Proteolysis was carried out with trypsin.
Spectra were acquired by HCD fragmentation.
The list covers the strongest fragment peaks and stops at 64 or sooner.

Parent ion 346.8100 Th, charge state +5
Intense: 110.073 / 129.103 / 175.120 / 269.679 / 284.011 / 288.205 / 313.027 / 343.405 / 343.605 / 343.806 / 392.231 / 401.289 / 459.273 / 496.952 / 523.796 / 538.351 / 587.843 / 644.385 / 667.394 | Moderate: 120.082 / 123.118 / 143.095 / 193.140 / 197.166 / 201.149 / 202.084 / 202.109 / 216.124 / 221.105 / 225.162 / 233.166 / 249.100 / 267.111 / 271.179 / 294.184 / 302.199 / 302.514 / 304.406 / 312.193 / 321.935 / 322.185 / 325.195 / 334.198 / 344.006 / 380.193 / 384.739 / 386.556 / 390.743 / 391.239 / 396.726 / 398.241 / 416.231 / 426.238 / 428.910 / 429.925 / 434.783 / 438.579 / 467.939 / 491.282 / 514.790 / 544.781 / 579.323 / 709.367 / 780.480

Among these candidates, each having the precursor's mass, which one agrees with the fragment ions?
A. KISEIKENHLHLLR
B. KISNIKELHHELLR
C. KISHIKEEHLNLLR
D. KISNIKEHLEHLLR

D; KISNIKEHLEHLLR. For the b and y ions, the match counts are 8 for A, 14 for B, 6 for C and 18 for D.

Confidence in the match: 0.99
Peak labels: 110.073 is imm(H), 175.120 is y1, 201.149 is y3^2, 202.084 is internal-SN, 225.162 is b2-NH3, 249.100 is internal-EH-H2O, 267.111 is internal-EH, 269.679 is y4^2, 271.179 is y2-NH3, 288.205 is y2, 312.193 is b3-NH3, 325.195 is y5-H2O^2, 334.198 is y5^2, 343.405 is parent-NH3^5, 343.605 is parent-NH3^5 iso1, 343.806 is parent-NH3^5 iso2, 344.006 is parent-NH3^5 iso3, 380.193 is internal-EHL, 390.743 is y6^2, 392.231 is y9^3, 398.241 is b7-H2O^2, 401.289 is y3, 426.238 is b4-NH3, 429.925 is y10^3, 459.273 is y7^2, 467.939 is y11^3, 496.952 is y12^3, 514.790 is y8-H2O^2, 523.796 is y8^2, 538.351 is y4, 587.843 is y9^2, 644.385 is y10^2, 667.394 is y5, 780.480 is y6